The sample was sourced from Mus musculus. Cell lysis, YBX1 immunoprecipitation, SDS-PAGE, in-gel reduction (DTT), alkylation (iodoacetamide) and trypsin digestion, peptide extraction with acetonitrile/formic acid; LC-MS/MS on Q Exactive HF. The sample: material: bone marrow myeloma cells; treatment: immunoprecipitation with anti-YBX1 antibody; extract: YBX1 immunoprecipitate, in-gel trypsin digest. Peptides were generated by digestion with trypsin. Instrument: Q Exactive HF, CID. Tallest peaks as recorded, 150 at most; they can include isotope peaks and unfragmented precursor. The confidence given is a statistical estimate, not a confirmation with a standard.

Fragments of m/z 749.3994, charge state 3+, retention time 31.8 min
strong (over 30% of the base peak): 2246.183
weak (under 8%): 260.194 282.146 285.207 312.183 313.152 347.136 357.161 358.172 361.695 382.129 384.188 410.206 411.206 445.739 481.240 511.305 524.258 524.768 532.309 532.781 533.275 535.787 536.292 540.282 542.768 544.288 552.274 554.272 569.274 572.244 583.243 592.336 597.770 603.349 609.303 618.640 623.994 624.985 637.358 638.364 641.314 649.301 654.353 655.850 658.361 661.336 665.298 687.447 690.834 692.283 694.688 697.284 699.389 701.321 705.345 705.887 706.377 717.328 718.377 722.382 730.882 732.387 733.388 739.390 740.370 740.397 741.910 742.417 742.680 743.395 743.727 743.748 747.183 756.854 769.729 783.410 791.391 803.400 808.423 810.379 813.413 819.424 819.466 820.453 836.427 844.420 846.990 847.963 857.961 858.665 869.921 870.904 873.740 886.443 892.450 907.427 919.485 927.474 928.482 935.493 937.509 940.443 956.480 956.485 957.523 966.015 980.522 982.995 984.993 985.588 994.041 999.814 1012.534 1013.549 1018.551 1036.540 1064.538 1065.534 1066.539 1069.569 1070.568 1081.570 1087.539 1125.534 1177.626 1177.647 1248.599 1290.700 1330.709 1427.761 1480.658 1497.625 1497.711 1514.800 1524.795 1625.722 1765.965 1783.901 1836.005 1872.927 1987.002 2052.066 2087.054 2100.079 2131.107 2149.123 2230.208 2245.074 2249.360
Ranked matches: {"PPSQAAGINVEIIHSEASANLK": "almost certain, 99%"}
Precursor mass error: +2.7 ppm
Bonds covered: 20 of 21
Source protein: Inverted formin-2 (Inf2, Q0GNC1)
Residues: 857-878
Observed mass: 2245.176 Da
Cleavage: one end was not made by the enzyme
Order not fixed by the main ion series: S18-A19
Ions assigned: 260.19 y2, 282.15 b3, 313.15 int. PSQ, 358.17 int. SQAA, 384.19 int. PSQA, 410.21 b4, 481.24 b5, 532.31 y5, 552.27 b6, 603.35 y6, 609.30 b7, 705.35 b8-NH3, 705.89 y13 2+, 722.38 b8, 732.39 y7, 743.40 parent-H2O 3+, 743.73 parent-H2O 3+ M+1, 813.41 b16-H2O 2+, 819.42 y8, 836.43 b9, 847.96 y16 2+, 892.45 b18-H2O 2+, 935.49 b10, 956.48 y9, 984.99 b20-H2O 2+, 1036.54 a11, 1064.54 b11, 1065.53 b11 M+1, 1066.54 y21-NH3 2+, 1069.57 y10, 1070.57 y10 M+1, 1177.63 b12, 1290.70 b13, 1427.76 b14, 1514.80 b15, 1524.80 y14, 1765.97 y17, 1783.90 b18-H2O, 1872.93 b19, 1987.00 b20, 2052.07 y20, 2100.08 b21, 2131.11 y21-H2O, 2149.12 y21, 2246.18 parent